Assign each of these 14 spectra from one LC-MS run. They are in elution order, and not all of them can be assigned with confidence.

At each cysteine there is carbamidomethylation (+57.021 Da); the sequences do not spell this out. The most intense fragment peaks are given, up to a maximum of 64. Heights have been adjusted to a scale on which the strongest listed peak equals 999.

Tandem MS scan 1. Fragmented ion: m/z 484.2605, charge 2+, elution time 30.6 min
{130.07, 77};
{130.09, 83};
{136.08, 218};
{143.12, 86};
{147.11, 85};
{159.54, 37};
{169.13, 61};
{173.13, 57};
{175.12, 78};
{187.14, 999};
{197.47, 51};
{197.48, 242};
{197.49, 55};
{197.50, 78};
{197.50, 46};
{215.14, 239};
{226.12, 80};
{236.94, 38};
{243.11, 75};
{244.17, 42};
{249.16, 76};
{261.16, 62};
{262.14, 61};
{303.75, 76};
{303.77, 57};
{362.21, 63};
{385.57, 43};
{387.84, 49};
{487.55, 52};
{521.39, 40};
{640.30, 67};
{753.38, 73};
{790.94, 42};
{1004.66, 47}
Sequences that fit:
1. TLIYDTNK 95%
Mods: none; Monoisotopic mass: 966.5022 Da; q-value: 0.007
Peak annotations:
  187.14 a2+
  215.14 b2+
  136.08 Imm-Y
  147.11 y1+
  130.09 y1-NH3+
  753.38 y6+
  640.30 y5+
  362.21 y3+
  261.16 y2+

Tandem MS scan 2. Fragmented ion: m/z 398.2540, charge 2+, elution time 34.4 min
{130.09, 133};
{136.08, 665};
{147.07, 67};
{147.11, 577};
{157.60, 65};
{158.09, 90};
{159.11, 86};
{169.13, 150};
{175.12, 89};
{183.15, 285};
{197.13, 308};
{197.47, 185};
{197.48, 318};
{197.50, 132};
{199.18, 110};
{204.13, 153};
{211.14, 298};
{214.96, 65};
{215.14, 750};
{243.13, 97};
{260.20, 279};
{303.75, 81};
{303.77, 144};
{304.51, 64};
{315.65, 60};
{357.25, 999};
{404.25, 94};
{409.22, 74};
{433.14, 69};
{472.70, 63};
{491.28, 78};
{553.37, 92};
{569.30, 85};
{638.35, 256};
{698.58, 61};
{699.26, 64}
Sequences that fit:
1. LEPVPLK 25%
2. another sequence or form 75%
Peak annotations:
  357.25 y3+
  215.14 a2+
  147.11 y1+
  197.13 internal PV
  211.14 internal PL
  183.15 internal PL-CO
  260.20 y2+
  169.13 internal PV-CO
  130.09 y1-NH3+
  243.13 b2+
  553.37 y5+

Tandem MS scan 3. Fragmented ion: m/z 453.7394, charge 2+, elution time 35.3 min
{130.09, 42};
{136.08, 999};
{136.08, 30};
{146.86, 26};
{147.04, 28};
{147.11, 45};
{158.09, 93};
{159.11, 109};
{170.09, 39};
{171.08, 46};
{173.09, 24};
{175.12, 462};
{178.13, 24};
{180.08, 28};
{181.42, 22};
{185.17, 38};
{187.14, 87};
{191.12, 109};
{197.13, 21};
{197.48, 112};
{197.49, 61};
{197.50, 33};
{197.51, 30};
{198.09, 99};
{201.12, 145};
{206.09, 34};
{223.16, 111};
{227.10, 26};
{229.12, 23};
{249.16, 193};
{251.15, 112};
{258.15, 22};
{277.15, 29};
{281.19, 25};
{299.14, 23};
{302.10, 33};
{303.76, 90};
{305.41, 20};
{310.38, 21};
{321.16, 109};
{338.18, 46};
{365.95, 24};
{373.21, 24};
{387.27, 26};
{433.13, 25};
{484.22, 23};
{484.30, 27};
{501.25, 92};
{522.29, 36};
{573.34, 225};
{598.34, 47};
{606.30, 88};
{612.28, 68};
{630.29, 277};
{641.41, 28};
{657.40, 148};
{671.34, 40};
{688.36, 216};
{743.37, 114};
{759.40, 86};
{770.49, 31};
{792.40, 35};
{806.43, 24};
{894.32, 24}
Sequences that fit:
1. FADGELVR 85%
2. another sequence or form 15%
Mods: none; Monoisotopic mass: 905.4607 Da; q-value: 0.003
Peak annotations:
  175.12 y1+
  573.34 y5+
  688.36 y6+
  191.12 a2+
  158.09 y1-NH3+
  759.40 y7+
  671.34 y6-NH3+
  302.10 internal DGE
  387.27 y3+

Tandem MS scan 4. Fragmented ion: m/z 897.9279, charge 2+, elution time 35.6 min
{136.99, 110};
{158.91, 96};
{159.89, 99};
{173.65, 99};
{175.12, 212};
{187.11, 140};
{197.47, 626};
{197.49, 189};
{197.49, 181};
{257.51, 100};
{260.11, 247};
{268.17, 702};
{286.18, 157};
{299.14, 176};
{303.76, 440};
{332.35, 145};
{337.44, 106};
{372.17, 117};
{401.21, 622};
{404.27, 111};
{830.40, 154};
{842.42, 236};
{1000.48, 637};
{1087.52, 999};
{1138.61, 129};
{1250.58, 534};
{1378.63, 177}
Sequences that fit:
1. VSVMQYSGTGQQQPER 99%
Mods: none; Monoisotopic mass: 1793.8366 Da; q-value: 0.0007
Peak annotations:
  1087.52 y10+
  268.17 b3-H2O+
  1000.48 y9+
  401.21 y3+
  1250.58 y11+
  260.11 internal MQ
  842.42 y7+
  175.12 y1+
  1378.63 y12+
  286.18 b3+
  187.11 b2+

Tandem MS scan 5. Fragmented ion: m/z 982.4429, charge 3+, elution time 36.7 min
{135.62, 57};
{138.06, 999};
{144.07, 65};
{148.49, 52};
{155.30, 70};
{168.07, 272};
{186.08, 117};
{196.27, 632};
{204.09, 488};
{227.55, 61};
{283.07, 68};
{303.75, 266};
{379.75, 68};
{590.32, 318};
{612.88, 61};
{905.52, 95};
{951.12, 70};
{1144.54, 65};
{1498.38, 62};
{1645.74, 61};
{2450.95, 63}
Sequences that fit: no confident match

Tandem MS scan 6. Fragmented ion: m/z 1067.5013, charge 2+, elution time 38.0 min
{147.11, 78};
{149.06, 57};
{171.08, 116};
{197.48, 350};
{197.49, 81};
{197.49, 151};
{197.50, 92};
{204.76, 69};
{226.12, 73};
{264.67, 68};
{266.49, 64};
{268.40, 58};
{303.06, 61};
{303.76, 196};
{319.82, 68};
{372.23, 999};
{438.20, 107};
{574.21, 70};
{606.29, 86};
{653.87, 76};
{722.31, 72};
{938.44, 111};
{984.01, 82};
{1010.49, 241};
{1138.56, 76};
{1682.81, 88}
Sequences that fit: no reliable match

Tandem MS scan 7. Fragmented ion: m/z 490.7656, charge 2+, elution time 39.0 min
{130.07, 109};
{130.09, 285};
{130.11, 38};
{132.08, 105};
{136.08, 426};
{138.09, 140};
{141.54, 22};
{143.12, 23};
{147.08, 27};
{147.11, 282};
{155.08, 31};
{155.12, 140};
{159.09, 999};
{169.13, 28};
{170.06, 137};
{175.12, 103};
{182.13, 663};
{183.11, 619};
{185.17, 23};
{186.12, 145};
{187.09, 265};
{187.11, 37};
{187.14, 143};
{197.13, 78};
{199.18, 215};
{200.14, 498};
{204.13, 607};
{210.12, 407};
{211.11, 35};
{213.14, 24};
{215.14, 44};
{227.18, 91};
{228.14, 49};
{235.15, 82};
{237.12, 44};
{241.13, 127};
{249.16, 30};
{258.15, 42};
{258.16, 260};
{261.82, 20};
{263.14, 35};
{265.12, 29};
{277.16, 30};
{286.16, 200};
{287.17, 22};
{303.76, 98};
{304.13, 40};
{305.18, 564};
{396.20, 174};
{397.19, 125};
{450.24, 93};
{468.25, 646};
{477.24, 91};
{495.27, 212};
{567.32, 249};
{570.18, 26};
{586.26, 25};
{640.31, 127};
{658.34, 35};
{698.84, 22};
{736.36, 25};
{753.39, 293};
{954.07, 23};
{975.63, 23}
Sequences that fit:
1. QVWVYTGK 99%
Mods: none; Monoisotopic mass: 979.5127 Da; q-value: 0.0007
Peak annotations:
  159.09 Imm-W
  468.25 y4+
  204.13 y2+
  305.18 y3+
  200.14 a2+
  136.08 Imm-Y
  210.12 b2-H2O+
  753.39 y6+
  130.09 y1-NH3+
  147.11 y1+
  258.16 internal VW-CO
  567.32 y5+
  495.27 b4-H2O+
  286.16 internal VW
  396.20 b3-H2O+
  186.12 y2-H2O+
  397.19 b3-NH3+
  450.24 y4-H2O+
  235.15 internal VY-CO
  228.14 b2+
  237.12 internal YT-CO
  187.11 y2-NH3+
  658.34 b5-H2O+
  263.14 internal VY
  211.11 b2-NH3+
  265.12 internal YT
  736.36 y6-NH3+
  287.17 y3-H2O+

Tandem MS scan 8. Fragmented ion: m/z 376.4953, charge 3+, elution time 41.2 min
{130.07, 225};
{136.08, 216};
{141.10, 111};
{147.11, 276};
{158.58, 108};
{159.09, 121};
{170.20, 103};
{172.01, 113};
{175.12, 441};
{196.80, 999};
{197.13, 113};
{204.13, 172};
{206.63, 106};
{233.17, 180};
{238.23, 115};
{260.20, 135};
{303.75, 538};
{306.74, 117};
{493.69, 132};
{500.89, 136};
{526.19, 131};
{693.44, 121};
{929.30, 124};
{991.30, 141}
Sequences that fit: no confident match

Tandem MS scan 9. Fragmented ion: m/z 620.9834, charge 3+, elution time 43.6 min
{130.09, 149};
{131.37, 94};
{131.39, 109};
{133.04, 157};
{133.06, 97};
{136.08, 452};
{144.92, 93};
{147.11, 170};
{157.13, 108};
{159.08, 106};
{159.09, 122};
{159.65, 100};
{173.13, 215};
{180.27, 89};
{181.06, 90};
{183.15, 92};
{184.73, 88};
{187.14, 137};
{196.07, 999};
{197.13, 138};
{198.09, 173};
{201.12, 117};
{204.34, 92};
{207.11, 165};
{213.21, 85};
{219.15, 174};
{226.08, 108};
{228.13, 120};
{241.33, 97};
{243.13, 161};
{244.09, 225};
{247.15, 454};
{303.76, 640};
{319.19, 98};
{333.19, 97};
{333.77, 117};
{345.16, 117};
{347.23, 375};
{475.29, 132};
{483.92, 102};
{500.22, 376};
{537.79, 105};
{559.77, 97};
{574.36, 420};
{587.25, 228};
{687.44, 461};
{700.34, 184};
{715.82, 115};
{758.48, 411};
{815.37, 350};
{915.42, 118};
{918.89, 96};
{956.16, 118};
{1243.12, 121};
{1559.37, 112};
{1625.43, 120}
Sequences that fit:
1. GNRGDSIDQCALVQSIK 99%
Mods: only the fixed ones; Monoisotopic mass: 1859.9160 Da; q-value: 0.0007
Peak annotations:
  687.44 y6+
  574.36 y5+
  758.48 y7+
  500.22 b5+
  347.23 y3+
  815.37 b8+
  587.25 b6+
  700.34 b7+
  147.11 y1+
  133.04 Imm-C(cam)
  130.09 y1-NH3+
  475.29 y4+
  345.16 internal CAL

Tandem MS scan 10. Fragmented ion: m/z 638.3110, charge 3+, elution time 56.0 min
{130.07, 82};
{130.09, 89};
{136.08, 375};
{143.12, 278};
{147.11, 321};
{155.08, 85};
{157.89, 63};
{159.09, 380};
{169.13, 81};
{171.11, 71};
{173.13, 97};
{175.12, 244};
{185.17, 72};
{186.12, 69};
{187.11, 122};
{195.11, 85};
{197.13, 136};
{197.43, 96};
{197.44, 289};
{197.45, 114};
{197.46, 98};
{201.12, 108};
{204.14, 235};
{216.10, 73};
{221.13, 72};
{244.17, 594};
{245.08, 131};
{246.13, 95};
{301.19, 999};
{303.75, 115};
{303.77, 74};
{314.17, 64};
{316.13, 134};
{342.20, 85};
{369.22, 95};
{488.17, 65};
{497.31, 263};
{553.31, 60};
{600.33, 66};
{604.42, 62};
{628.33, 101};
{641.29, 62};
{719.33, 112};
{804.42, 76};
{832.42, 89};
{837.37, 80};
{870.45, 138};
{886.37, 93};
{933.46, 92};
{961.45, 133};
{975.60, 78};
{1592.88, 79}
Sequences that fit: no confident match

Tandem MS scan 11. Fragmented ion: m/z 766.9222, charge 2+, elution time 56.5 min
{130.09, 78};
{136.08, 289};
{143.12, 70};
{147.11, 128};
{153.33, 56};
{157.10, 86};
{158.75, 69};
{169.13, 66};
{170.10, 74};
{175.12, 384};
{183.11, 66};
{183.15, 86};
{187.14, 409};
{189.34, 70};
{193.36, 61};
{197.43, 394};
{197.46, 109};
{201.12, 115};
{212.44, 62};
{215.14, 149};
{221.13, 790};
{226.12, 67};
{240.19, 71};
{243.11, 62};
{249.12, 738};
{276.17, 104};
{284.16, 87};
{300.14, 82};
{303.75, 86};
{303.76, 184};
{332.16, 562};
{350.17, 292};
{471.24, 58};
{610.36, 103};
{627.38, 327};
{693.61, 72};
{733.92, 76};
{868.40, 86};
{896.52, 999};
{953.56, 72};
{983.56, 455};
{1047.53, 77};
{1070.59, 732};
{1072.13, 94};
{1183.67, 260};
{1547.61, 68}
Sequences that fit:
1. TFTLSSPATPELIR 99%
Mods: none; Monoisotopic mass: 1531.8246 Da; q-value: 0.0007
Peak annotations:
  896.52 y8+
  221.13 a2+
  249.12 b2+
  1070.59 y10+
  332.16 b3-H2O+
  983.56 y9+
  187.14 internal TL-CO
  175.12 y1+
  627.38 y5+
  350.17 b3+
  1183.67 y11+
  215.14 internal TL
  201.12 internal LS
  610.36 y5-NH3+
  183.11 internal LS-H2O

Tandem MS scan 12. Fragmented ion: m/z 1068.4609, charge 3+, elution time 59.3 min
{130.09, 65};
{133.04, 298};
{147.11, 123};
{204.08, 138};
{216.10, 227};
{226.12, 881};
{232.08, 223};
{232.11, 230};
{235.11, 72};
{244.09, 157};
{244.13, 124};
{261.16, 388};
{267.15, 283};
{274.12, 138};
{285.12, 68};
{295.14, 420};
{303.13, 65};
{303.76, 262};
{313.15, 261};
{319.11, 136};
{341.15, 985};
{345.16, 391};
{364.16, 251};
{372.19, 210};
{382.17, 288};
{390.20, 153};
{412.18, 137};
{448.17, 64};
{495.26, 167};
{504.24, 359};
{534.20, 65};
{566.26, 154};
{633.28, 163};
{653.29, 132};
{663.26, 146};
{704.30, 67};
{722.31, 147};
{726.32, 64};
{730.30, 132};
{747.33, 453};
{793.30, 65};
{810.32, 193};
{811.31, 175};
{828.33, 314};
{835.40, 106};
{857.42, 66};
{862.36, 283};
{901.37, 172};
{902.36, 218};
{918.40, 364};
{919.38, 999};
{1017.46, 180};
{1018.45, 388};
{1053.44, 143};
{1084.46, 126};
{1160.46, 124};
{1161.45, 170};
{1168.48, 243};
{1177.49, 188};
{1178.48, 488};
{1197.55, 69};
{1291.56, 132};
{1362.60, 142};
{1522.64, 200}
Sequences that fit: no confident match

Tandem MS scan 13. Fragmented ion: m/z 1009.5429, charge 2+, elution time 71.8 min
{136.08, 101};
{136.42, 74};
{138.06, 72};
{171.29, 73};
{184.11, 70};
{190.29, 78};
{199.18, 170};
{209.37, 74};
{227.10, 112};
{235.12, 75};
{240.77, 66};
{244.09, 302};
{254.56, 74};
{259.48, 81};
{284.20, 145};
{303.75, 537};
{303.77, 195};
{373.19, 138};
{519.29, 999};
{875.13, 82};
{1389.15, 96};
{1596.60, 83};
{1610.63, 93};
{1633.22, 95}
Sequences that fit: unknown

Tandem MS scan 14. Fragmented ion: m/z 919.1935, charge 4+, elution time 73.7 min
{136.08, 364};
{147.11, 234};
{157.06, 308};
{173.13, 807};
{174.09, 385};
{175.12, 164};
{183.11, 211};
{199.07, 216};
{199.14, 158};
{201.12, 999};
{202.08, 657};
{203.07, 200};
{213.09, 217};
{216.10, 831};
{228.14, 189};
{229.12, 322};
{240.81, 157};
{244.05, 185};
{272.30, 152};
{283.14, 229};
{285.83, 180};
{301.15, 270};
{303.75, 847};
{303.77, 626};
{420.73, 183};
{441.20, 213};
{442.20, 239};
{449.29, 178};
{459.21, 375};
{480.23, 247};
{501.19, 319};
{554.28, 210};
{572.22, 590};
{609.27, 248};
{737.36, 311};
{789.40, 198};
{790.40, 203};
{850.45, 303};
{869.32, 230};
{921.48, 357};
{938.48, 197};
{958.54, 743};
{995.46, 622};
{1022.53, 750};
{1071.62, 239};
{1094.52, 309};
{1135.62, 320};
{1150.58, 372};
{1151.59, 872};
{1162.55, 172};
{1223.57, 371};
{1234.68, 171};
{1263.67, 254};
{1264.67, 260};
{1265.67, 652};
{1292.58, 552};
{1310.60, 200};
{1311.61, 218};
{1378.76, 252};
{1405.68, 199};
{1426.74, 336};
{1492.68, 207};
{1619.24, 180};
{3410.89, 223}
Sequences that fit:
1. NSVNELSHNVESISQSSSSNFQYITALKEM(ox)WK 90%
Mods: oxidation on M30; Monoisotopic mass: 3672.7366 Da; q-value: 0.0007
Peak annotations:
  1022.53 y8+
  958.54 y8-CH4SO+
  202.08 b2+
  995.46 b9+
  1292.58 b12-H2O+
  174.09 a2+
  1223.57 b11+
  136.08 Imm-Y
  921.48 y7+
  1426.74 y11+
  1135.62 y9+
  737.36 y5+
  1094.52 b10+
  850.45 y6+
  301.15 b3+
  609.27 y4+
  480.23 y3+
  1071.62 y9-CH4SO+
  147.11 y1+
  283.14 b3-H2O+
  1311.61 b12+ isotope
  1310.60 b12+
  1405.68 b13-H2O+
  1234.68 y10-CH4SO+

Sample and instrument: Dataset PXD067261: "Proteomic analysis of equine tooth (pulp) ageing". Organism: Equus caballus. Recorded for this sample: material: dental pulp of cheek tooth; extract: guanidine hydrochloride extract. The protease used was trypsin. Acquired on Q Exactive HF.